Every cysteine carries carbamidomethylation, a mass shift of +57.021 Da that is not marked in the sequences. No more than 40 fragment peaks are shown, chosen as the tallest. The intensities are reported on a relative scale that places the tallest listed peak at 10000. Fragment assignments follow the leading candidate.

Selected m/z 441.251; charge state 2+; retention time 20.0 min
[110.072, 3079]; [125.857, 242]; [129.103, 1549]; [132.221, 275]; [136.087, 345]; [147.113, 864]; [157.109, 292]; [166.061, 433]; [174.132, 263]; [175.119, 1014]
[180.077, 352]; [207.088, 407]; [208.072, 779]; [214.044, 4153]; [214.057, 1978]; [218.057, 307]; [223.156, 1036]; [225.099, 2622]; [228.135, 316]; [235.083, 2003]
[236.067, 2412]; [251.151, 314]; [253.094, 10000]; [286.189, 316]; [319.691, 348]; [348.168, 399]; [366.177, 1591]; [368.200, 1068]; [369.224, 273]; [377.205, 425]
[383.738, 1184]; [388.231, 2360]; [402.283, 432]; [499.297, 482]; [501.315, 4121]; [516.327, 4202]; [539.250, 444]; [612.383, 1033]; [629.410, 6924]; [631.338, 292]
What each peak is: 110.072 = immonium H, 129.103 = y1-H2O, 147.113 = y1, 223.156 = HL-CO internal, 225.099 = a2, 228.135 = LN internal, 235.083 = b2-H2O, 251.151 = HL internal, 253.094 = b2, 286.189 = y2-NH3, 348.168 = b3-H2O, 366.177 = b3, 368.200 = b6²⁺, 383.738 = y6²⁺, 402.283 = y3, 499.297 = y4-NH3, 516.327 = y4, 612.383 = y5-NH3, 629.410 = y5
Proposed peptide: DHLNVRK
Match probability: 98%
Other possibilities: none found
Modified residues: none | Chemical formula: C37H64N14O11 | Intensity explained: 65% | Bond coverage: 5 of 6 | Species: Homo sapiens

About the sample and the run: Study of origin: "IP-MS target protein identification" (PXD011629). The sample: material: SDS-PAGE gel band of immunoprecipitate; treatment: immunoprecipitation with monoclonal antibody; extract: antibody pull-down, in-gel digest. Enzyme used for proteolysis: trypsin. Spectra were acquired by HCD fragmentation.